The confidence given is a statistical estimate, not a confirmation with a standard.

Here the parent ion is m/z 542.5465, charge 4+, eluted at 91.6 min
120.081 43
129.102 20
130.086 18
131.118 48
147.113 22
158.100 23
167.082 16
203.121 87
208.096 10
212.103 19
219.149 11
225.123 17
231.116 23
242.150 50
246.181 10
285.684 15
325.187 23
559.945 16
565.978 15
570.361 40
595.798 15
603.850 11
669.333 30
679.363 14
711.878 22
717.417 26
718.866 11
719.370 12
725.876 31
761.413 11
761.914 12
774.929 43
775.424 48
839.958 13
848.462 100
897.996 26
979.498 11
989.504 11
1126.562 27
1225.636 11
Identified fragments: 147.11 is y1+, 246.18 is y2+, 570.36 is y5+, 285.68 is y5++, 603.85 is y10++, 717.42 is y12++, 774.93 is y13++, 848.46 is y14++, 565.98 is y14+++, 898.00 is y15++, 242.15 is b2+, 129.10 is y1-H2O+, 130.09 is y1-NH3+, 225.12 is b2-NH3+, 203.12 is internal MV-CO, 212.10 is internal PN, 231.12 is internal MV, 325.19 is internal PNI, 120.08 is F immonium, 775.42 is y13++ M+1
Shortlist:
* IQMVFDNLTRLEHPNIVK (near certain)
Elemental formula: C97H159N27O27S
Theoretical neutral mass: 2166.1619 Da
Mass error: -2.3 ppm
Share of listed intensity explained: 65%
Bond coverage: 9 of 17
Stretches of unproven order: I1-Q2, N7-L8, T9-H13, P14-I16

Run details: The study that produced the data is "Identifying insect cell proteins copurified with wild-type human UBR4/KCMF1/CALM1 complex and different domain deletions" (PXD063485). The sample analysed here came from Trichoplusia ni. The sample: strain: High Five cells; material: purified recombinant human UBR4/KCMF1/CALM1 complex with copurified insect proteins; extract: HisTrap affinity and size-exclusion purification. Protease: trypsin. Instrument used: Orbitrap Exploris 480. Fragmentation used: HCD.